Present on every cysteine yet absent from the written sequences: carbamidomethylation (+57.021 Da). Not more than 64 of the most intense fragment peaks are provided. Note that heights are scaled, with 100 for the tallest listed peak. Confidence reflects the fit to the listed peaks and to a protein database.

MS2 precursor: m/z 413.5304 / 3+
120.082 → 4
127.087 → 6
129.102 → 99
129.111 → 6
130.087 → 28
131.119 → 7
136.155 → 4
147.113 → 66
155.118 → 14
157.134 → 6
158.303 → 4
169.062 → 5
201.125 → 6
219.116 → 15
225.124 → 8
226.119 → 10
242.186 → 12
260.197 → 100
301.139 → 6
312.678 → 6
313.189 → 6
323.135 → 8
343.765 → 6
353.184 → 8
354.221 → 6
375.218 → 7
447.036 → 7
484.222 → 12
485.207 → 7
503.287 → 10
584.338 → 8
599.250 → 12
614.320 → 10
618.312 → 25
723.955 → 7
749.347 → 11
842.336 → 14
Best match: M(+15.99)VDKMDQDLK (good); else MVDKM(+15.99)DQDLK (speculative)
Positional isomers that this scan does not fully resolve.
Formula: C50H87N13O19S2; Theoretical neutral mass: 1237.5683 Da; Taxon: Homo sapiens; Observed mass: 1237.569 Da
Labelled peaks (best match):
120.082 → 4 <?>
127.087 → 6 <?>
129.102 → 99 <y1-H2O>
129.111 → 6 <?>
130.087 → 28 <y1-NH3>
131.119 → 7 <?>
136.155 → 4 <?>
147.113 → 66 <y1>
155.118 → 14 <?>
157.134 → 6 <?>
158.303 → 4 <?>
169.062 → 5 <?>
201.125 → 6 <?>
219.116 → 15 <a2>
225.124 → 8 <?>
226.119 → 10 <?>
242.186 → 12 <y2-H2O>
260.197 → 100 <y2>
301.139 → 6 <y5-NH3++>
312.678 → 6 <?>
313.189 → 6 <?>
323.135 → 8 <?>
343.765 → 6 <?>
353.184 → 8 <?>
354.221 → 6 <?>
375.218 → 7 <y3>
447.036 → 7 <?>
484.222 → 12 <?>
485.207 → 7 <?>
503.287 → 10 <y4>
584.338 → 8 <?>
599.250 → 12 <?>
614.320 → 10 <?>
618.312 → 25 <y5>
723.955 → 7 <?>
749.347 → 11 <y6>
842.336 → 14 <?>

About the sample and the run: The sample derives from Homo sapiens. For digestion, trypsin was used. Fragmentation: HCD.